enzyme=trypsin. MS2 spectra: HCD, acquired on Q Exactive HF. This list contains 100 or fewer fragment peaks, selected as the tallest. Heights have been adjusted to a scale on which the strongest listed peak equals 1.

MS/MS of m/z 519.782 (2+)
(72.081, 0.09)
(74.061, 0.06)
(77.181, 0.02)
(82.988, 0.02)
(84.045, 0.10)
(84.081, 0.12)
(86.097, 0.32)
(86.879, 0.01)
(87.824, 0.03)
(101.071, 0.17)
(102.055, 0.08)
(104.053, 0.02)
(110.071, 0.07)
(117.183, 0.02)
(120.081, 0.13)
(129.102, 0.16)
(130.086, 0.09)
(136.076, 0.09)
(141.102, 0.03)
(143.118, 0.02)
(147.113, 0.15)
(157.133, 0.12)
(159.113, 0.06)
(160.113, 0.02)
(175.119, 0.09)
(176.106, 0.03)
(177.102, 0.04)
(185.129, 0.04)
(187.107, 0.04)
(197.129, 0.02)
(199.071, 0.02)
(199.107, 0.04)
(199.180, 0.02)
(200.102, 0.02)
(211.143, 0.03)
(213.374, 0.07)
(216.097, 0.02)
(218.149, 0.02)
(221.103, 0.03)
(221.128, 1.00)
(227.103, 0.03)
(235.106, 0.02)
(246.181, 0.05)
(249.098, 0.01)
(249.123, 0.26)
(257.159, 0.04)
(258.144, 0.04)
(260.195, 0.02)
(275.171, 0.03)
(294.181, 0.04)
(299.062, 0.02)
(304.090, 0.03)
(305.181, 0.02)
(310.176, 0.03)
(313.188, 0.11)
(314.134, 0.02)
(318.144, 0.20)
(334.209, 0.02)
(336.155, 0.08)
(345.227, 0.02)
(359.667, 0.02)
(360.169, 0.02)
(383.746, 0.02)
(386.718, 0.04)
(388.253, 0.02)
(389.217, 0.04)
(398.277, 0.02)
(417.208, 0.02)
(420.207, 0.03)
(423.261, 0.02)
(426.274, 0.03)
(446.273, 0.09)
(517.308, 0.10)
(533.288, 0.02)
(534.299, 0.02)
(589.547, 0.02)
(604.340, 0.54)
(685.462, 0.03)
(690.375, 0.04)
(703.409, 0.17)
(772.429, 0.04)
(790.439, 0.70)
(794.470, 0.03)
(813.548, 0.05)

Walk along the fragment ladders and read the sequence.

The precursor's neutral mass is 1037.549 Da, given m/z 519.782 and charge 2+.

y ladder from the C-terminus, baseline water + proton = 19.018:
y1 175.119: +156.101 = R
y3 345.227: +170.108 = perhaps A + V, or G + L/I (order unknown)
y4 446.273: +101.046 = T
y5 517.308: +71.035 = A
y6 604.340: +87.032 = S
y7 703.409: +99.069 = V
y8 790.439: +87.030 = S
Interval from the last y ion to the full peptide (MH+): 248.12 = perhaps F + T (order unknown)

From the N-terminus, the b series, with one proton (1.007) as its origin:
b2 249.123: +248.116 = perhaps F + T (order unknown)
b3 336.155: +87.032 = S

From these steps alone: <248.116>SVSAT<170.108>R.

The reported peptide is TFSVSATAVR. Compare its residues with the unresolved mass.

- TF: calculated 248.116, observed 248.116
- AV: calculated 170.106, observed 170.108
Calculated mass 1037.551 Da; observed 1037.549 Da.

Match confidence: 0.99
Explained peaks: 72.081 (imm V), 74.061 (a_1), 120.081 (imm F), 159.113 (int. SV-CO), 175.119 (y_1), 187.107 (int. SV), 221.128 (a_2), 235.106 (int. FS), 249.123 (b_2), 257.159 (y_2-NH3), 258.144 (int. VSA), 318.144 (b_3-H2O), 336.155 (b_3), 345.227 (y_3), 386.718 (y_8-H2O(2+)), 417.208 (b_4-H2O), 446.273 (y_4), 517.308 (y_5), 604.340 (y_6), 703.409 (y_7), 772.429 (y_8-H2O), 790.439 (y_8)